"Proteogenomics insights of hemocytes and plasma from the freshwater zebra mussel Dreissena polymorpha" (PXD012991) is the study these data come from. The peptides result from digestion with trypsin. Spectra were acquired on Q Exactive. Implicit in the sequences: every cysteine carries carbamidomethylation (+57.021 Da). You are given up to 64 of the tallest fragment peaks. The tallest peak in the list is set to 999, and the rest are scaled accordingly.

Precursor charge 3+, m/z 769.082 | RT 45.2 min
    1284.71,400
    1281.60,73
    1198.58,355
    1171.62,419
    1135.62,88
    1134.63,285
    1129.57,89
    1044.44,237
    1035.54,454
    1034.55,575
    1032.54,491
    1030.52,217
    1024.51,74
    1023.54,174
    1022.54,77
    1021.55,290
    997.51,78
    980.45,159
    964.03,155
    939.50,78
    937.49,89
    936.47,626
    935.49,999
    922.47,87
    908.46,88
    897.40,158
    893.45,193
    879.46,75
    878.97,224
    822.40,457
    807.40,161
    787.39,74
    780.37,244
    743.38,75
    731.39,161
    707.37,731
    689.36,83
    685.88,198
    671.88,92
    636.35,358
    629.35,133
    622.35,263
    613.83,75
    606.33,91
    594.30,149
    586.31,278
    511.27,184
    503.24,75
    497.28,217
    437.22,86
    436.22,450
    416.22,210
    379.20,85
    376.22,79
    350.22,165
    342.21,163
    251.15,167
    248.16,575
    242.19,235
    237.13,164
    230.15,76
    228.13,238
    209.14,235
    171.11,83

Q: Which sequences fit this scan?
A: IKADKDNHVLHVIDTGIGMTK
Reliability: 0.99

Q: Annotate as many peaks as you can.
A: y2 (248.16), y3 (379.20), y4 (436.22), y6 (606.33), y7 (707.37), y8 (822.40), y9 (935.49), y10 (1034.55), y11 (1171.62), y11++ (586.31), y12 (1284.71), y17++ (939.50), y19++ (1032.54), y20+++ (731.39), b2 (242.19), b8 (922.47), b9 (1021.55), b9++ (511.27), b10 (1134.63), b11++ (636.35), b12++ (685.88), b16++ (878.97), b18++ (964.03), y2-H2O (230.15), y7-H2O (689.36), y19-H2O++ (1023.54), GI internal (171.11), HV-CO internal (209.14), GIG internal (228.13), HV internal (237.13), LH internal (251.15), HVL internal (350.22)